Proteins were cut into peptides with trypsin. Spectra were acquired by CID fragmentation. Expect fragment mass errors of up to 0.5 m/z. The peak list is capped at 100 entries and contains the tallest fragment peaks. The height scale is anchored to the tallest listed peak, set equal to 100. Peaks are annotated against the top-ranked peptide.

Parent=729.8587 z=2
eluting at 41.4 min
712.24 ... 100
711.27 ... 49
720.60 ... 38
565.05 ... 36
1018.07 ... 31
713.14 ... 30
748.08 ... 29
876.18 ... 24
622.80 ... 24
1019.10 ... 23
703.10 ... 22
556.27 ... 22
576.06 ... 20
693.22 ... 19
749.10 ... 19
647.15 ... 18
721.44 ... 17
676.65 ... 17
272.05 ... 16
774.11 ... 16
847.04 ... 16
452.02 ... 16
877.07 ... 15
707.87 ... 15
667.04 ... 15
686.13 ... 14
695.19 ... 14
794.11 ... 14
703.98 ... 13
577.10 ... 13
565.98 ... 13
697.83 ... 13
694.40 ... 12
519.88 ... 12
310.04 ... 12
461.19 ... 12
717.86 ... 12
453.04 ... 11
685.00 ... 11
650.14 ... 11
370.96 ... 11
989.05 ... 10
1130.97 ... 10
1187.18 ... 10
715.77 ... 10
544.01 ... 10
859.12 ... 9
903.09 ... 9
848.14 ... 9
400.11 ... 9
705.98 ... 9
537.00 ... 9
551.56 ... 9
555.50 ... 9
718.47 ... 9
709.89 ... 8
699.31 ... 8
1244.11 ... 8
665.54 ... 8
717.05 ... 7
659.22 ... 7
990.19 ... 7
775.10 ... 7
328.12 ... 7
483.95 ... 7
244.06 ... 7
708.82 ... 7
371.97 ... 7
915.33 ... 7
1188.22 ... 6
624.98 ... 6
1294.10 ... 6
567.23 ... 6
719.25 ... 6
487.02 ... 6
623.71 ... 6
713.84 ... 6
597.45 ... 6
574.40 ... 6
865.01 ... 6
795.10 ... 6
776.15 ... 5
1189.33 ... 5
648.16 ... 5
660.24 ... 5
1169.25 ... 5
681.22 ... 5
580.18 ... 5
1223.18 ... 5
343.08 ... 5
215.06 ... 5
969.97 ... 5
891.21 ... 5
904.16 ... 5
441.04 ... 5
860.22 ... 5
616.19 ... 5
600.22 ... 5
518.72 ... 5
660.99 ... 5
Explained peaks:
  215.06 b2
  272.05 y2
  310.04 b3-H2O
  328.12 b3
  343.08 y3
  400.11 y4
  441.04 b4
  452.02 y9++
  487.02 y5
  544.01 y6
  556.27 b5
  622.80 y12++
  659.22 y7
  685.00 b6
  720.60 p-H2O++
  774.11 y8
  775.10 y8 isotope
  903.09 y9
  904.16 y9 isotope
  915.33 b8
  1018.07 y10
  1019.10 y10 isotope
  1169.25 b12-H2O
Peptide call: ITLIDEDDGSGAPR
ID confidence: 99%
PTMs: none
Elemental formula: C60H99N17O25
Error: +2.1 ppm
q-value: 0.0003
Measured neutral mass: 1457.703 Da
Stretches of unproven order: I1-T2, P13-R14